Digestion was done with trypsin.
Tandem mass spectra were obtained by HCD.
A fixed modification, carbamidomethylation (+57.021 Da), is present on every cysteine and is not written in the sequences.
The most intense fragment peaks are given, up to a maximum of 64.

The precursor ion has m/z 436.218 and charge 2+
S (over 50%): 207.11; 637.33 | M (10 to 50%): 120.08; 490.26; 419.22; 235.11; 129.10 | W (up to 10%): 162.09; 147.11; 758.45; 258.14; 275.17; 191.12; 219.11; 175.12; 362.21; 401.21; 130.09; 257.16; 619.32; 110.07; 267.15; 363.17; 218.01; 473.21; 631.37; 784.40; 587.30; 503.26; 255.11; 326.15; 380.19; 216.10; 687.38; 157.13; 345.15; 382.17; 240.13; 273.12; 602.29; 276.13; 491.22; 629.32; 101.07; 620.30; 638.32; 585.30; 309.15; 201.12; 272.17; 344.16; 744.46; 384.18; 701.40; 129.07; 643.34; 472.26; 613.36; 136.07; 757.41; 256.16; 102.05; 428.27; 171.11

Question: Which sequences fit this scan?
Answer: {"SFFAGSQK": "99%"}

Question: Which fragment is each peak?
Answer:
207.11 a2
637.33 y6
120.08 imm(F)
490.26 y5
419.22 y4
235.11 b2
129.10 y1-H2O
147.11 y1
258.14 y2-NH3
275.17 y2
191.12 FA-CO internal
219.11 FA internal
362.21 y3
401.21 y4-H2O
130.09 y1-NH3
257.16 y2-H2O
619.32 y6-H2O
363.17 FAGS internal
784.40 y7
255.11 GSQ-H2O internal
216.10 SQ internal
382.17 b3
273.12 GSQ internal
276.13 FAG internal
101.07 imm(Q)
620.30 y6-NH3
344.16 AGSQ internal
129.07 AG internal

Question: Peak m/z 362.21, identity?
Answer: mz=362.21; ion=y3; description=the last 3 residues (SQK), charge 1+

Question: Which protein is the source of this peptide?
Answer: Neutral alpha-glucosidase C (GANC, Q8TET4), residues 572 to 579.